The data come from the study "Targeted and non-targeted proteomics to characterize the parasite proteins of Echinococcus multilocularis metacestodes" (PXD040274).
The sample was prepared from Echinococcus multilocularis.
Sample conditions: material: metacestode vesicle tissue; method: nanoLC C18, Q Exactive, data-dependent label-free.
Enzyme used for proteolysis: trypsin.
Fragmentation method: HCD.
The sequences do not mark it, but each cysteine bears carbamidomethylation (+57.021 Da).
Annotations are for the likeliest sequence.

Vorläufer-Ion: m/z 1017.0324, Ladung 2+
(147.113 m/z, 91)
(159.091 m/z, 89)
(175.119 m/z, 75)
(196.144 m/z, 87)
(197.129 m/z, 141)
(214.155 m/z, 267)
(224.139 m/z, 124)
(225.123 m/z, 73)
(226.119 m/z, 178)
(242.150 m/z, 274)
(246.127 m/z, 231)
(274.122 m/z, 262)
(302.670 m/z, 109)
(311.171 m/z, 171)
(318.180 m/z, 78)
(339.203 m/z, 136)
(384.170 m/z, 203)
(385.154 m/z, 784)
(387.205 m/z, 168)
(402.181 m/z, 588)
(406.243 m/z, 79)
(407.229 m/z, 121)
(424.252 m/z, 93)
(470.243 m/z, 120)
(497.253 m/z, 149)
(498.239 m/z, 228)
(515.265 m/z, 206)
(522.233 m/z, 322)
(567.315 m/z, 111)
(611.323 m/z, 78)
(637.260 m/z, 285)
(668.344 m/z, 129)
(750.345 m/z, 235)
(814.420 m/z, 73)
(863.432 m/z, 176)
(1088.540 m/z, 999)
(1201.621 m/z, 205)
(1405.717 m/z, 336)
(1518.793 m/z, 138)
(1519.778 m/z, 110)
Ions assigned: y1 (147.11), y4 (522.23), y5 (637.26), y6 (750.35), y7 (863.43), y9 (1088.54), y10 (1201.62), y12 (1405.72), y13 (1518.79), b2 (242.15), b3 (402.18), b4 (515.27), b2-H2O (224.14), b2-NH3 (225.12), b3-H2O (384.17), b3-NH3 (385.15), b4-H2O (497.25), b4-NH3 (498.24), b5-NH3 (611.32), b6-NH3 (668.34), b7-H2O (814.42), a2 (214.16), internal PQ (226.12), internal LC-CO (246.13), internal LC (274.12), internal IGF (318.18), internal LPQ (339.20), internal LCI (387.21), internal PQLLD (567.32)
Potential peptides:
1. QLCIIGFLPQLLDCQSK (prob. 0.99)
Formula: C90H149N23O26S2
Theoretical neutral mass: 2032.0486 Da
Error: +0.8 ppm
Matched intensity: 86%
Backbone bonds with an ion: 11 of 16
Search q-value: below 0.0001
Source protein: protein disulfide-isomerase (EmuJ_001002700, A0A068YG56)
Protein positions: 309-325
Measured neutral mass: 2032.050 Da